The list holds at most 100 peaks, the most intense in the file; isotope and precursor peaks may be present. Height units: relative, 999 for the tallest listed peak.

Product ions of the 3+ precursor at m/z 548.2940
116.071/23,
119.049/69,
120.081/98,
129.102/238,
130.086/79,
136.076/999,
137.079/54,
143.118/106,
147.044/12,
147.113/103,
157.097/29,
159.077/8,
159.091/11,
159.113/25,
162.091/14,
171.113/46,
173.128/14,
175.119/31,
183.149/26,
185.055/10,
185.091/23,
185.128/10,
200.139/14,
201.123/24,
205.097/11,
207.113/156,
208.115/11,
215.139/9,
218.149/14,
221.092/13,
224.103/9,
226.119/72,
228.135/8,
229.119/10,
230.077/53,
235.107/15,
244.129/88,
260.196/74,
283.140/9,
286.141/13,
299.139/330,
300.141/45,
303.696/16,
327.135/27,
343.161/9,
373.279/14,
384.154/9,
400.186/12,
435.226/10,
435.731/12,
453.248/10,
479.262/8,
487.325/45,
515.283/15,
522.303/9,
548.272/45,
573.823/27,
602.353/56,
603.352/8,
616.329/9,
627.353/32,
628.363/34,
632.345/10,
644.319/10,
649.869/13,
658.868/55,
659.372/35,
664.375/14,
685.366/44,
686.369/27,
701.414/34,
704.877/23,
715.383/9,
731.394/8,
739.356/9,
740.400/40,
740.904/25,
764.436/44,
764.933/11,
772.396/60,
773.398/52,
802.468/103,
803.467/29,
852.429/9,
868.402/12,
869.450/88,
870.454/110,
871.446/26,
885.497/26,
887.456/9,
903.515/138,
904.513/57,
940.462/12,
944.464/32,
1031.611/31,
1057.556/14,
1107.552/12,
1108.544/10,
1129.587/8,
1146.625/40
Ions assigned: y1-H2O (129.102); y1-NH3 (130.086); Imm-Y (136.076); Imm-Y M+1 (137.079); internal GI-CO (143.118); y1 (147.113); internal GI (171.113); internal TV-CO (173.128); internal NL-CO (200.139); internal TV (201.123); internal YG (221.092); internal NL (228.135); internal ID (229.119); internal DN (230.077); internal DK (244.129); y2 (260.196); internal GID (286.141); a2 (299.139); a2 M+1 (300.141); b2 (327.135); internal DNL (343.161); y3 (373.279); b3 (384.154); y4 (487.325); y10++ (573.823); y5 (602.353); y5 M+1 (603.352); y12-H2O++ (649.869); y12++ (658.868); y12++ M+1 (659.372); y6 (701.414); y13-H2O++ (731.394); y13++ (740.400); y13++ M+1 (740.904); y7 (802.468); y7 M+1 (803.467); y8-H2O (885.497); y8 (903.515); y8 M+1 (904.513); y9 (1031.611); y10 (1146.625)
Proposed sequence: YYGIDKTTVDNLLK
P(correct): 99%
Molecular formula: C75H119N17O24
Mass error: -0.7 ppm
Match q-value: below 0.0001
From protein: ABC transporter ATP-binding protein (IGS65_006010, A0AAX1K0F5)
Position in protein: 105-118
Order not shown by the fragments: none

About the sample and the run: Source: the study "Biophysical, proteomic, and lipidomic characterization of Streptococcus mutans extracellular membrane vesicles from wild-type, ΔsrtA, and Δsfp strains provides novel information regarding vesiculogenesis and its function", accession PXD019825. The sample material stems from Streptococcus mutans serotype C. The proteins underwent trypsin digestion. These spectra were measured on Q Exactive HF.